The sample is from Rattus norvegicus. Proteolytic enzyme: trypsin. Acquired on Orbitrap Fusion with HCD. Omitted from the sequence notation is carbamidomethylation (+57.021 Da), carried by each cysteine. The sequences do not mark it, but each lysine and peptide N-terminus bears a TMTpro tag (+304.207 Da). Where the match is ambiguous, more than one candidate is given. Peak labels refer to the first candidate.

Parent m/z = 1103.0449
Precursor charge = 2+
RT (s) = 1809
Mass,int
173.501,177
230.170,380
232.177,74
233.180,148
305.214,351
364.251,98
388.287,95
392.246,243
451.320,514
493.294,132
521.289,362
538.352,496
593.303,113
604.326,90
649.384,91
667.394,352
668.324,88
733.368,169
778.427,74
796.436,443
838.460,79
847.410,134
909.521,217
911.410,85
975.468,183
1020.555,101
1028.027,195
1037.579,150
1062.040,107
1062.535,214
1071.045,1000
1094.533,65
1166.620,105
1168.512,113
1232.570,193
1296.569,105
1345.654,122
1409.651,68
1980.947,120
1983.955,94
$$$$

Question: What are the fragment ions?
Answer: 451.320 -> y1, 538.352 -> y2, 667.394 -> y3, 796.436 -> y4, 909.521 -> y5, 1037.579 -> y6, 1166.620 -> y7, 392.246 -> b1, 521.289 -> b2, 668.324 -> b3, 911.410 -> b5, 1168.512 -> b7, 1296.569 -> b8, 1409.651 -> b9, 649.384 -> y3-H2O, 778.427 -> y4-H2O, 1020.555 -> y6-NH3, 604.326 -> b3-CH4SO, 733.368 -> b4-CH4SO, 847.410 -> b5-CH4SO, 975.468 -> b6-CH4SO, 1232.570 -> b8-CH4SO, 1345.654 -> b9-CH4SO, 364.251 -> a1, 493.294 -> a2, 1071.045 -> precursor-CH4SO++, 1094.533 -> precursor-NH3++, 305.214 -> tag ion

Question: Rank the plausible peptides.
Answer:
* SEM(+15.99)ENQEQIEESK: 99%